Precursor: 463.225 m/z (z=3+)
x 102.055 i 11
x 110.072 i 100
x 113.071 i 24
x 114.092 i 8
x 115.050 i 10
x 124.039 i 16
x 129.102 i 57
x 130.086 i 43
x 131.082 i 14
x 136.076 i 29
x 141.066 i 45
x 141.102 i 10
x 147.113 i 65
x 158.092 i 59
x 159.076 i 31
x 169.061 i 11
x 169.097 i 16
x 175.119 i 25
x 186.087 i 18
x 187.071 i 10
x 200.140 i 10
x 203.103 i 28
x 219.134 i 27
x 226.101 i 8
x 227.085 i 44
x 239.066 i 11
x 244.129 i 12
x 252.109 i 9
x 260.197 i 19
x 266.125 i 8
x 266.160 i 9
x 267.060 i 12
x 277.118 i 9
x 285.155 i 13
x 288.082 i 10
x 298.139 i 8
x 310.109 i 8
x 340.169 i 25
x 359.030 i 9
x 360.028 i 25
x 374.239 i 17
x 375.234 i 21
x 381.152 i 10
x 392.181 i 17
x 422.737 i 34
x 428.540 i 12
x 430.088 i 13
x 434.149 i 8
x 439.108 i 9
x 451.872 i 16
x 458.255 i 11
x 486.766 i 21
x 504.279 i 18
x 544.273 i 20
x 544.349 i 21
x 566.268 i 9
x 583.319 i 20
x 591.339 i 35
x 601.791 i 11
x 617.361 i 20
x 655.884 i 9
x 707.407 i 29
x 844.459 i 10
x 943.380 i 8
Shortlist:
1) NADDGAHYGINIK	0.99
Modified residues: none
Elemental formula: C59H90N18O21
Calculated monoisotopic mass: 1386.6528 Da
Bonds covered: 10 of 12
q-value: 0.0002
Termini: one end was not made by the enzyme
Explained peaks: y1+ at 147.113 | y2+ at 260.197 | y3+ at 374.239 | y5+ at 544.349 | y6+ at 707.407 | y7+ at 844.459 | y7++ at 422.737 | y8++ at 458.255 | y9++ at 486.766 | y10++ at 544.273 | y11++ at 601.791 | b2+ at 186.087 | y1-H2O+ at 129.102 | y1-NH3+ at 130.086 | b2-NH3+ at 169.061 | a2+ at 158.092 | internal-GAH at 266.125 | internal-GIN at 285.155 | internal-DDG at 288.082 | internal-DGAH at 381.152 | imm(H) at 110.072 | imm(Y) at 136.076

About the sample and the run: Proteolytic enzyme: trypsin. Peptides were fragmented with HCD and the spectra were recorded on Q Exactive HF.